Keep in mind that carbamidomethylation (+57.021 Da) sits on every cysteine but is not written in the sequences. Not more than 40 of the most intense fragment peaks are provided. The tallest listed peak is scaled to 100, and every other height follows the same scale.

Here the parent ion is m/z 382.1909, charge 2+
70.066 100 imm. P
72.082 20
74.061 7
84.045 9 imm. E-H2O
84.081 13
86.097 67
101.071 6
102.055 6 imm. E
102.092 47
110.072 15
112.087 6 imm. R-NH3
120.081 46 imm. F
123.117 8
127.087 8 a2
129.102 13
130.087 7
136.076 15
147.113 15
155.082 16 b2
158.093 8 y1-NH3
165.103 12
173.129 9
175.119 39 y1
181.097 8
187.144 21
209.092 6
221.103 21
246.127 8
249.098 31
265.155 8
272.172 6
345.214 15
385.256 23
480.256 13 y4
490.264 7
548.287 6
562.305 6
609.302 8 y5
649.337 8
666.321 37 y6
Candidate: PGEAFSR [probable, 95%]
Modifications: none; Monoisotopic mass: 762.3661 Da; Share of listed intensity explained: 41%; Source protein: Uncharacterized protein C45G9.5 (C45G9.5, Q09278); Position in protein: 160-166; Neutral mass: 762.367 Da; Order not fixed by the main ion series: A4-S6

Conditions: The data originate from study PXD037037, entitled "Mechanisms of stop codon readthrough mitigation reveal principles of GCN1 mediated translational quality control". Species listed for the study: Caenorhabditis elegans and Homo sapiens. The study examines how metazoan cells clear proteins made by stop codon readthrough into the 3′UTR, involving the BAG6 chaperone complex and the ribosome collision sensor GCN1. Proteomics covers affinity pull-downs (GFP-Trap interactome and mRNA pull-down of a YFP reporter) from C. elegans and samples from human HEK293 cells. Digest: trypsin. The peptide ions were fragmented by HCD; the mass spectrometer was Q Exactive HF.